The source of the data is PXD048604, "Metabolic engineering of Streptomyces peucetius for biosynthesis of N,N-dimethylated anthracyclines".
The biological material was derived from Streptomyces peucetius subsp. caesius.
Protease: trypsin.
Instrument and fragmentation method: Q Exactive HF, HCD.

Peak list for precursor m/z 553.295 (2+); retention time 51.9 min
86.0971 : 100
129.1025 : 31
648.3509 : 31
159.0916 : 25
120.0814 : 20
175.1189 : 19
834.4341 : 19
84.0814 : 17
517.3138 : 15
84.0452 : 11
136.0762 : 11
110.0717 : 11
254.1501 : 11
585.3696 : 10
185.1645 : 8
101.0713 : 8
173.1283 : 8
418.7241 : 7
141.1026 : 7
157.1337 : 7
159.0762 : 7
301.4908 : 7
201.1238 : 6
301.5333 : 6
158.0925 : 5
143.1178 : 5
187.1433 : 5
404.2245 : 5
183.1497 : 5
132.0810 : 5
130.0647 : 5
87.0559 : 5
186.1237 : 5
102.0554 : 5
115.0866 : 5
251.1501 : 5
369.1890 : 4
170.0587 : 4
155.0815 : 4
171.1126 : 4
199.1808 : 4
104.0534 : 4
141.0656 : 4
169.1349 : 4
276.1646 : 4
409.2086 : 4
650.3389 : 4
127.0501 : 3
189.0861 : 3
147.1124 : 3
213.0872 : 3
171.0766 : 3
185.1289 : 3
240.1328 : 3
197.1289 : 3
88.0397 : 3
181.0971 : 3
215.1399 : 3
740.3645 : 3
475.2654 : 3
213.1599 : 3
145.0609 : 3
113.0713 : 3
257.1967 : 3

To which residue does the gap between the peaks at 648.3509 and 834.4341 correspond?
Taking the difference yields 186.0832, in agreement with tryptophan (W), residue mass 186.0793.

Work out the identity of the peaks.
175.1189 (y1); 276.1646 (y2); 404.2245 (y3); 517.3138 (y4); 648.3509 (y5); 834.4341 (y6); 159.0762 (b2); 158.0925 (y1-NH3); 409.2086 (y6-NH3++); 141.0656 (b2-H2O); 254.1501 (b3-H2O); 187.1433 (internal TL-CO); 197.1289 (internal TL-H2O); 215.1399 (internal TL); 84.0452 (imm Q-NH3); 86.0971 (imm L/I); 101.0713 (imm Q); 104.0534 (imm M); 159.0916 (imm W)

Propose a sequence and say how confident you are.
1. GTLWMLQTR	0.99